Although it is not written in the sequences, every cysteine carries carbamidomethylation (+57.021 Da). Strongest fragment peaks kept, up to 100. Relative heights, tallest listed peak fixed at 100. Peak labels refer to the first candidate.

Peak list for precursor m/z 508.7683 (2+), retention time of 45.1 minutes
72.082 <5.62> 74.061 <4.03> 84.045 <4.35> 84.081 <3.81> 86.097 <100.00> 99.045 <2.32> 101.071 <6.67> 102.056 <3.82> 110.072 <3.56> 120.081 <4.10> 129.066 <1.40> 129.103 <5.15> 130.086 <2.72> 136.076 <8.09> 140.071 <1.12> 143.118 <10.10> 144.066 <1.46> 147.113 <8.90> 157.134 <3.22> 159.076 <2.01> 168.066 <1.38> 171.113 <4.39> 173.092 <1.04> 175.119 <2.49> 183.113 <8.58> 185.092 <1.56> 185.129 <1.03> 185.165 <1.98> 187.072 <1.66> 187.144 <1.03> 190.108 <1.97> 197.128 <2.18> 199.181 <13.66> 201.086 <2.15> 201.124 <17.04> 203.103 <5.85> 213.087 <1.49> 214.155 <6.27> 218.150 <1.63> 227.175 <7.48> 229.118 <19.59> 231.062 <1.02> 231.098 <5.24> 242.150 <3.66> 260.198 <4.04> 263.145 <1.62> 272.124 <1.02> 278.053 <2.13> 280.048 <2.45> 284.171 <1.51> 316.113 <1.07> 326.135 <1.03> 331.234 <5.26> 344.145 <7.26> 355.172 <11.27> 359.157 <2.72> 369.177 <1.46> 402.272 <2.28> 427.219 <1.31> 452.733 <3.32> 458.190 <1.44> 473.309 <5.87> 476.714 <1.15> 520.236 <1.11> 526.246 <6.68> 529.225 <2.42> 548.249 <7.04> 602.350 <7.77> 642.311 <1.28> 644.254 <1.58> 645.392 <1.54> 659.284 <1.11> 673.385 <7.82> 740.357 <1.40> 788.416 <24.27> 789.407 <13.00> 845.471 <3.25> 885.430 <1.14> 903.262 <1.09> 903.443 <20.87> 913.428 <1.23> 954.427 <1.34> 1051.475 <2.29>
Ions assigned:
ion	m/z
E-H2O immonium	84.05
K-NH3 immonium	84.08
L/I immonium	86.10
E immonium	102.06
y1-H2O	129.10
y1-NH3	130.09
y1	147.11
int(AL-CO)	157.13
int(DA-CO)	159.08
int(AE-CO)	173.09
int(AL)	185.13
int(DA)	187.07
int(AE)	201.09
a2	201.12
b2	229.12
int(DD)	231.06
y2	260.20
int(AEA)	272.12
int(DAE)	316.11
b3-H2O	326.14
y3	331.23
b3	344.15
y4	402.27
y5	473.31
y6	602.35
y7	673.39
y8	788.42
y9-H2O	885.43
y9	903.44
Best match: LDDAEAAALK
Confidence: 0.99
Modified residues: none; Formula: C43H73N11O17; Monoisotopic mass: 1015.5186 Da; Precursor mass error: +3.4 ppm; Matched intensity: 58%; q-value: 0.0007; From protein: Myosin-3 (WBGene00094650, A0A2A6C1A8); Stretches of unproven order: none

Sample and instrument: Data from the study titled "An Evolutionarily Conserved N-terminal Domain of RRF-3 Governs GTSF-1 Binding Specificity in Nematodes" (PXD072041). Organisms in this study: Caenorhabditis briggsae and Pristionchus pacificus. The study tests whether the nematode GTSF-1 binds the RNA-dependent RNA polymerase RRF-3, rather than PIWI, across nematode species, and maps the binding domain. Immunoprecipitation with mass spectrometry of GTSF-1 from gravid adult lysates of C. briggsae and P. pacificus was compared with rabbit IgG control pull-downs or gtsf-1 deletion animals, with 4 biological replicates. Recorded for this sample: material: whole animals (gravid adults); genotype: wild type; treatment: IgG control (rabbit IgG); time: adult; extract: immunoprecipitation. Peptides were generated by digestion with trypsin. Measured on Q Exactive Plus (HCD).